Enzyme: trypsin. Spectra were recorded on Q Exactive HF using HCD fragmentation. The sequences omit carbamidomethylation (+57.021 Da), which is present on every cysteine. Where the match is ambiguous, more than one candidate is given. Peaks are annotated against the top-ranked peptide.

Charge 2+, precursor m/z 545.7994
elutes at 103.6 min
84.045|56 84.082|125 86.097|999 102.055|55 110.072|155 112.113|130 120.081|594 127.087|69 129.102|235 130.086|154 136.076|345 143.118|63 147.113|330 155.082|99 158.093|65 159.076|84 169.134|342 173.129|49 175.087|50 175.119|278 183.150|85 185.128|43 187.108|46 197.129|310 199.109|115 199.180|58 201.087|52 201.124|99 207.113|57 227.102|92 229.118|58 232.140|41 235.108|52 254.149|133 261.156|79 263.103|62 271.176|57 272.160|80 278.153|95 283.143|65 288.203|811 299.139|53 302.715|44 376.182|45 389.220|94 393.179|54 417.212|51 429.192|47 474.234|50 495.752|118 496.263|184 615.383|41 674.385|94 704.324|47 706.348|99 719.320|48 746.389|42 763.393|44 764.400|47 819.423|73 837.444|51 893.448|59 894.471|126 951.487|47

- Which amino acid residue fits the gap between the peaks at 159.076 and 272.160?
  The gap equals 113.084 and corresponds to leucine or isoleucine (L/I), which has a residue mass of 113.084.

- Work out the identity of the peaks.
  y1 +K 147.113 | y2 +M 278.153 | y3 +D 393.179 | y6 +AEI 706.348 | y7 +I 819.423 | b2 +TG 159.076 | b3 +I 272.160 | y1-H2O 129.102 | y1-NH3 130.086 | b3-H2O 254.149 | E-H2O immonium 84.045 | K-NH3 immonium 84.082 | L/I immonium 86.097 | E immonium 102.055

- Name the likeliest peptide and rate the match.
  TGIIAEIDMK
How sure: high